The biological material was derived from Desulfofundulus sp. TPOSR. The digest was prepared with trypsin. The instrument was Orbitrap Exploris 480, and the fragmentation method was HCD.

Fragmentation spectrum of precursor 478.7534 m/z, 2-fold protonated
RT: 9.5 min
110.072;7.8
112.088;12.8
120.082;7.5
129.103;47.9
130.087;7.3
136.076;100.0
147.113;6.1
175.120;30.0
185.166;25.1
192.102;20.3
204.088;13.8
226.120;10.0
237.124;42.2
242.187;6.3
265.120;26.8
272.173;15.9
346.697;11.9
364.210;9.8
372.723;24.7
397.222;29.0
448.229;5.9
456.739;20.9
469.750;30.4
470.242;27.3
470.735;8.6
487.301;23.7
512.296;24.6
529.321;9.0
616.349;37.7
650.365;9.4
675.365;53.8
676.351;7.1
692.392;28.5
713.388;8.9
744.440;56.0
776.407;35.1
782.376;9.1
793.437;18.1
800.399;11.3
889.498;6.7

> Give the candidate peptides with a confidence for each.
YTYTRPR
Confidence: secure, 98%

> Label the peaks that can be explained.
136.076: imm(Y), 675.365: y5-17, 237.124: a2, 776.407: y6-17, 469.750: precursor-18^2, 175.120: y1, 397.222: y6^2, 692.392: y5, 470.242: precursor-17^2, 265.120: b2, 512.296: y4-17, 793.437: y6, 272.173: y2, 112.088: imm(R-17), 346.697: y5^2, 529.321: y4

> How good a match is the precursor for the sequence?
The theoretical m/z is 478.7511, which gives an error of +4.9 ppm.

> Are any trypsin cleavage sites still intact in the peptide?
Zero.

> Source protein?
Acetolactate synthase (SAMN02745219_01104, A0A1M6E5E3, Desulfofundulus thermosubterraneus), residues 394 to 400 (shared; other genes: 1).

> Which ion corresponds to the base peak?
What appears at m/z 136.076 is imm(Y), namely the immonium ion of tyrosine.